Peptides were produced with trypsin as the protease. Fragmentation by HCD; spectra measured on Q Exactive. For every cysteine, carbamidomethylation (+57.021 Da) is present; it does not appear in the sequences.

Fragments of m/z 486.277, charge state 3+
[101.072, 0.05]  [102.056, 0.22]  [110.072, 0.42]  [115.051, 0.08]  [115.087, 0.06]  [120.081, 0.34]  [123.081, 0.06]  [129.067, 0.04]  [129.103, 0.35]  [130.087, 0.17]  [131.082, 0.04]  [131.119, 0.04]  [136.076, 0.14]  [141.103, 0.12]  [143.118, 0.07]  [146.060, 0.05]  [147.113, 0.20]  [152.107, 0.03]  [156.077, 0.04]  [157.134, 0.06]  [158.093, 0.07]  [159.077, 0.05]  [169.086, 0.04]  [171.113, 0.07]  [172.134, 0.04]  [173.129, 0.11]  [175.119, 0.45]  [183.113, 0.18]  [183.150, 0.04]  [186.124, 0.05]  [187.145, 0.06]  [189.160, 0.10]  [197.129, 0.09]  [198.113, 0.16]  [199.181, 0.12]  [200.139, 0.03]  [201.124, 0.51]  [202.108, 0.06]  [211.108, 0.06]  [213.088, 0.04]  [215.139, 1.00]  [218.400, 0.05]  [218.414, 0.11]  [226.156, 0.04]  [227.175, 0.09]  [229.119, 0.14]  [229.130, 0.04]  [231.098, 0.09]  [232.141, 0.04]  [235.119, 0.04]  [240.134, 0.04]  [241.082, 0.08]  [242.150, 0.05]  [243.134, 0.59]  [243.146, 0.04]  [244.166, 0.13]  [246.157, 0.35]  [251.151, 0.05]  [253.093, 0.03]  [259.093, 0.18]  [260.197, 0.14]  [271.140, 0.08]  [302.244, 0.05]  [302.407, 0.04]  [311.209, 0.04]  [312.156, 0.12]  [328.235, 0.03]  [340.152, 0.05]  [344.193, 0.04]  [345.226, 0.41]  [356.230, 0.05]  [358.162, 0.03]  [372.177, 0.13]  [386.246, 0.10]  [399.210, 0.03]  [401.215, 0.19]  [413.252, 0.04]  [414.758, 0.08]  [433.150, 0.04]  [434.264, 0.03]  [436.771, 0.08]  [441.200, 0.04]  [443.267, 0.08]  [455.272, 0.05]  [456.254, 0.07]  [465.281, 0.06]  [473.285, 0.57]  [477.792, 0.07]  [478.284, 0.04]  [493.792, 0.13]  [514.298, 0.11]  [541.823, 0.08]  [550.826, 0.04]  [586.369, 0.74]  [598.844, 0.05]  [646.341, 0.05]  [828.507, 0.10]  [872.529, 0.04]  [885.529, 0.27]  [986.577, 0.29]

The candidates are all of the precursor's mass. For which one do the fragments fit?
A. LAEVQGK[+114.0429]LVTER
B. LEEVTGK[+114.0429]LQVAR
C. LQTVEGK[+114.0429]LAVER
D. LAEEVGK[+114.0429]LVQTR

B. b and y ion matches: 1 for A, 13 for B, 2 for C and 1 for D.

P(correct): 99%
Ion assignments: 101.072 -> Q immonium | 102.056 -> E immonium | 131.082 -> internal TG-CO | 143.118 -> internal VA-CO | 158.093 -> y1-NH3 | 159.077 -> internal TG | 171.113 -> internal VA | 173.129 -> internal VT-CO | 175.119 -> y1 | 183.113 -> internal VT-H2O | 201.124 -> internal VT | 211.108 -> internal EV-H2O | 215.139 -> a2 | 229.119 -> internal EV | 229.130 -> y2-NH3 | 231.098 -> internal EE-CO | 241.082 -> internal EE-H2O | 242.150 -> internal LQ | 243.134 -> b2 | 246.157 -> y2 | 259.093 -> internal EE | 328.235 -> internal K[+114.0429]L-CO | 340.152 -> internal EEV-H2O | 345.226 -> y3 | 356.230 -> internal K[+114.0429]L | 358.162 -> internal EEV | 372.177 -> b3 | 401.215 -> internal TGK[+114.0429] | 413.252 -> internal GK[+114.0429]L | 414.758 -> y6²⁺ | 443.267 -> y7²⁺ | 455.272 -> y4-H2O | 456.254 -> y4-NH3 | 473.285 -> y4 | 493.792 -> y8²⁺ | 514.298 -> internal TGK[+114.0429]L | 586.369 -> y5 | 598.844 -> y10-H2O²⁺ | 828.507 -> y6 | 885.529 -> y7 | 986.577 -> y8